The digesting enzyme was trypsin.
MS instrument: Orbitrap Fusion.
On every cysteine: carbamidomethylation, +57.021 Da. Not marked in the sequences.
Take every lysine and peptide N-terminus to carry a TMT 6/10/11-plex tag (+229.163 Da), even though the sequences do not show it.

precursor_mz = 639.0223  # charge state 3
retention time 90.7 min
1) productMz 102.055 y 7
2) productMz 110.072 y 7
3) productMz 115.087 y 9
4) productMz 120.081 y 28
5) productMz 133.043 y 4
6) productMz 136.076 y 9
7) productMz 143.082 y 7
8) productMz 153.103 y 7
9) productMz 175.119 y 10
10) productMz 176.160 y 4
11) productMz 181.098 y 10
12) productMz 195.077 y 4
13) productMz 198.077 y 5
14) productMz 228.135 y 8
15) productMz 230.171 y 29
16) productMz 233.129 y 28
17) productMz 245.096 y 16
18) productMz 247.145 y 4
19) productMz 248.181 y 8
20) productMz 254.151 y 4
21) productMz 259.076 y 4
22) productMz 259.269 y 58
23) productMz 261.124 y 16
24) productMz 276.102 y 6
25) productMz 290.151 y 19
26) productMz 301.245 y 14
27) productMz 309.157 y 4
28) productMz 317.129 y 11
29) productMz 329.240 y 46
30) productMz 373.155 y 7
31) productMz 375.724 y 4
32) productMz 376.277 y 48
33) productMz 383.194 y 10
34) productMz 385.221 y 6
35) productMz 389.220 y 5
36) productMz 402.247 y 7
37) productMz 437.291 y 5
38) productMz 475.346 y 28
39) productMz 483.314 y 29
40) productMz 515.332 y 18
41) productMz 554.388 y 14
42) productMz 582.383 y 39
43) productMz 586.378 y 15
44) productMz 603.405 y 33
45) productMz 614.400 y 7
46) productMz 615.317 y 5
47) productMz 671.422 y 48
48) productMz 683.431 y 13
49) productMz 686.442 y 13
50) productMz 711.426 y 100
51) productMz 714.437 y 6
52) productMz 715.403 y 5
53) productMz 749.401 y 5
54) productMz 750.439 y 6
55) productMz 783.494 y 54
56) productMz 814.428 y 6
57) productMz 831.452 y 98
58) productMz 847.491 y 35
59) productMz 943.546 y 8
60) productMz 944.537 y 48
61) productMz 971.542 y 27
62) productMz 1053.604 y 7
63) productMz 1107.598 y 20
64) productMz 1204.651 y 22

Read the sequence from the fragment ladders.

Precursor record: m/z 639.0223 | charge 3+ | neutral mass 1914.045 Da.

y ions read from the C-terminal end; the starting point is water plus a proton (19.018):
y1 175.119: +156.101 = R
y3 402.247: +227.128 = possibly A + R, or L/I + N, or Q + V (order not shown)
y4 515.332: +113.085 = L/I
y5 614.400: +99.068 = V
y6 671.422: +57.022 = G
y7 831.452: +160.030 = C(+57.02)
y8 944.537: +113.085 = L/I
y9 1107.598: +163.061 = Y
y10 1204.651: +97.053 = P
Going from the last y ion to the whole peptide (MH+): 710.40 = an unread stretch

b ions read from the N-terminal end; the starting point is a proton (1.007):
b1 329.240: +328.233 = V with the terminal +229.16
b3 483.314: +154.074 = possibly G + P (order not shown)
b4 582.383: +99.069 = V
b5 711.426: +129.043 = E
b7 971.542: +260.116 = possibly L/I + M(+15.99), or P + Y (order not shown)

So far the sequence reads V<154.074>VEPYLCGVL<227.128>R, with masses in place of the unread parts. Leu and Ile weigh the same, so both are written L.

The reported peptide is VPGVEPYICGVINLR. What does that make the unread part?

PG accounts for the 154.074 gap (calc. 154.074).
NL accounts for the 227.128 gap (calc. 227.127).
Calculated mass 1914.060 Da; observed 1914.045 Da.

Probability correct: 90%
Explained peaks:
175.119 y1+
402.247 y3+
515.332 y4+
614.400 y5+
671.422 y6+
831.452 y7+
944.537 y8+
1107.598 y9+
1204.651 y10+
329.240 b1+
483.314 b3+
582.383 b4+
711.426 b5+
971.542 b7+
385.221 y3-NH3+
814.428 y7-NH3+
301.245 a1+
554.388 a4+
683.431 a5+
943.546 a7+
228.135 IN internal
233.129 PY-CO internal
254.151 PGV internal
261.124 PY internal
317.129 CGV internal
383.194 PGVE internal
102.055 imm E
133.043 imm C(cam)
136.076 imm Y
230.171 whole tag